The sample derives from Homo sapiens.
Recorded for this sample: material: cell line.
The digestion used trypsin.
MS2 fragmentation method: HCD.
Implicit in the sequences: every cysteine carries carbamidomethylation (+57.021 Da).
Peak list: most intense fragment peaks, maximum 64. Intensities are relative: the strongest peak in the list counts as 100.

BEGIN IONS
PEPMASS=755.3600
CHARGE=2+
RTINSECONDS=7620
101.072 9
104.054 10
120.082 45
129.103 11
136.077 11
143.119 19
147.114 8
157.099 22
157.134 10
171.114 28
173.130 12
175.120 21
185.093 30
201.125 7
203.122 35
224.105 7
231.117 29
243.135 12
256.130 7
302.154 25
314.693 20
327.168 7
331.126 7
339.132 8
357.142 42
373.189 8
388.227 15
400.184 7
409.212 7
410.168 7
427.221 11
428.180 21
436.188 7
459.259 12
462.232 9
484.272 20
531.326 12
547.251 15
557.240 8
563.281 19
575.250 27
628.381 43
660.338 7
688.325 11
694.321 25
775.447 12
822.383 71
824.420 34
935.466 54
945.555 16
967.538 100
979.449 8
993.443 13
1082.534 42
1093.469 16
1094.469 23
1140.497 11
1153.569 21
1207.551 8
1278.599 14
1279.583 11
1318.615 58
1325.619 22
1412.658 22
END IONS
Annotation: 175.120: y1+ | 462.232: y4+ | 563.281: y5+ | 694.321: y6+ | 822.383: y7+ | 935.466: y8+ | 1082.534: y9+ | 1153.569: y10+ | 1325.619: y12+ | 1412.658: y13+ | 185.093: b2+ | 357.142: b4+ | 428.180: b5+ | 575.250: b6+ | 688.325: b7+ | 224.105: b3-H2O+ | 339.132: b4-H2O+ | 410.168: b5-H2O+ | 557.240: b6-H2O+ | 157.099: a2+ | 400.184: a5+ | 547.251: a6+ | 660.338: a7+ | 331.126: int SGDA | 101.072: imm(Q) | 104.054: imm(M) | 120.082: imm(F)
Possible identities:
1. PSGDAFIQMTSAER, 0.99
PTMs: none; Formula: C63H100N18O23S; Share of listed intensity explained: 46%; Bond coverage: 10 of 13; Source protein: Epithelial splicing regulatory protein 2 (ESRP2, Q9H6T0); Residues: 517-530; Organism: Homo sapiens; Neutral mass: 1508.705 Da